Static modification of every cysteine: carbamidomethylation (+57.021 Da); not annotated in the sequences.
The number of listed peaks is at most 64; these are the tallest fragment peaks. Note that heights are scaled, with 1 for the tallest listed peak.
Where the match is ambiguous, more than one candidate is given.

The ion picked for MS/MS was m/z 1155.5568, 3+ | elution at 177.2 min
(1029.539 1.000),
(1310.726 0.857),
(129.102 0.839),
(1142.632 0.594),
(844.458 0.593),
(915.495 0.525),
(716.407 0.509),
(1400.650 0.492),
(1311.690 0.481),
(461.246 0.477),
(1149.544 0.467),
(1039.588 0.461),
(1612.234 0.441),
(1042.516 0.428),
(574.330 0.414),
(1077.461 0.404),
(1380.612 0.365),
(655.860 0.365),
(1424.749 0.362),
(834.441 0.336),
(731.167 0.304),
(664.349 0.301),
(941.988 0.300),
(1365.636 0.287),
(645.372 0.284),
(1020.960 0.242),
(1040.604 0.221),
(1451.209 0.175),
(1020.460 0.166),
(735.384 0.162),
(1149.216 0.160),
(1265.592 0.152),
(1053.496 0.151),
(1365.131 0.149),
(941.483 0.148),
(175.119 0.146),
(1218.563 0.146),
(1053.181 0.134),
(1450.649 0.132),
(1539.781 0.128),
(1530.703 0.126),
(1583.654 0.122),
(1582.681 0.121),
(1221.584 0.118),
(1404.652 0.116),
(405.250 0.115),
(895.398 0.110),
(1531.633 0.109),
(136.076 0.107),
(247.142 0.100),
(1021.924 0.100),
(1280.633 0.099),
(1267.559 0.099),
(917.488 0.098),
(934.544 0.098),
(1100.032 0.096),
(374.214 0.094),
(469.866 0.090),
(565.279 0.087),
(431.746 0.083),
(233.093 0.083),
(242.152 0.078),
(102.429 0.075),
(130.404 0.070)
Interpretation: KIYCVACQELDSDVDKDNPALNAQAALSQAR picked at isotope +1 (0.90)
Modified residues: only the fixed ones
Chemical formula: C144H235N43O52S2
Theoretical neutral mass: 3462.6508 Da
Explained intensity: 69%
Bond coverage: 21 of 30
Source protein: Protein ZNRD2 (ZNRD2, O60232)
Protein's organism: Homo sapiens
Stretches of unproven order: K1-Y3, C7-L10, S12-D13, V14-D15, P19-A20, Q29-A30
Peak labels: y10 at 1029.54, y13 at 1310.73, y11 at 1142.63, y8 at 844.46, y9 at 915.50, y7 at 716.41, y26^2 at 1400.65, y4 at 461.25, precursor-NH3^3 at 1149.54, y20^2 at 1042.52, y5 at 574.33, b18^2 at 1077.46, b11 at 1380.61, y13^2 at 655.86, y14 at 1424.75, y16^2 at 834.44, b5 at 664.35, y18^2 13C at 941.99, b24-H2O^2 at 1365.64, y6 at 645.37, b17^2 13C at 1020.96, b17^2 at 1020.46, b6 at 735.38, precursor-H2O^3 at 1149.22, b10 at 1265.59, y25^2 at 1365.13, y18^2 at 941.48, y1 at 175.12, b12-NH3 at 1450.65, y15 at 1539.78, b13 at 1582.68, b3 at 405.25, immonium Y at 136.08, y21^2 at 1100.03, y3 at 374.21, b4 at 565.28

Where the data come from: The origin of the sample is Homo sapiens. Sample conditions: material: cell line; strain: OVCA433. Digestion enzyme: trypsin. Peptides were fragmented with HCD.